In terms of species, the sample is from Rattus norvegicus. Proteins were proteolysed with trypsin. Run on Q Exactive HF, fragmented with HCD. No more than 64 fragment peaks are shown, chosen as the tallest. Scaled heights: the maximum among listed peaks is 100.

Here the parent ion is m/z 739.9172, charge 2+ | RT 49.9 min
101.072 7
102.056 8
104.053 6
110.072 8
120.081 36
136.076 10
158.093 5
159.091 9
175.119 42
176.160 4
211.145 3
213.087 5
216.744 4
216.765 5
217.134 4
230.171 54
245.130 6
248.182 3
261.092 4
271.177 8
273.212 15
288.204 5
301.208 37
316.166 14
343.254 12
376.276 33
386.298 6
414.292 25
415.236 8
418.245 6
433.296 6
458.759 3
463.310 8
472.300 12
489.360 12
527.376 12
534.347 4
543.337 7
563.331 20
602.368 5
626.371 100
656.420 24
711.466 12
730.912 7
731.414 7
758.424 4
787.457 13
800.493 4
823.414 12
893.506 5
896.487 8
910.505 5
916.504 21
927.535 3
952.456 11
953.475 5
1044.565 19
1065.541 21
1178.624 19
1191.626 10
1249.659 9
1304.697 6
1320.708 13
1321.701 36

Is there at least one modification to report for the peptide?
Yes. Reportable: a TMT 6/10/11-plex tag on the N-terminus.

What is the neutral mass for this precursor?
The value is 1477.820 Da, the product of (m/z − 1.00728) and 2.

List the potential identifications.
- [+229.1629]-AILEMEQFIR | high

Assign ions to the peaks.
immonium Q at 101.072; immonium E at 102.056; immonium M at 104.053; immonium F at 120.081; y1-NH3 at 158.093; y1 at 175.119; whole tag at 230.171; int. EM at 261.092; y2-NH3 at 271.177; a1 at 273.212; y2 at 288.204; b1 at 301.208; a2 at 386.298; b2 at 414.292; y3-NH3 at 418.245; b3 at 527.376; y4 at 563.331; b4 at 656.420; parent-H2O²⁺ at 730.912; parent-H2O²⁺ 13C at 731.414; b5 at 787.457; y6 at 823.414; b6 at 916.504; y7 at 952.456; b7 at 1044.565; y8 at 1065.541; y9 at 1178.624; b8 at 1191.626

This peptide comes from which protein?
Non-structural maintenance of chromosomes element 1 homolog (Nsmce1, Q499U6), residues 172 to 181.

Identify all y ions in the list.
y1, y2, y4, y6, y7, y8 and y9.

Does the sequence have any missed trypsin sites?
No missed sites.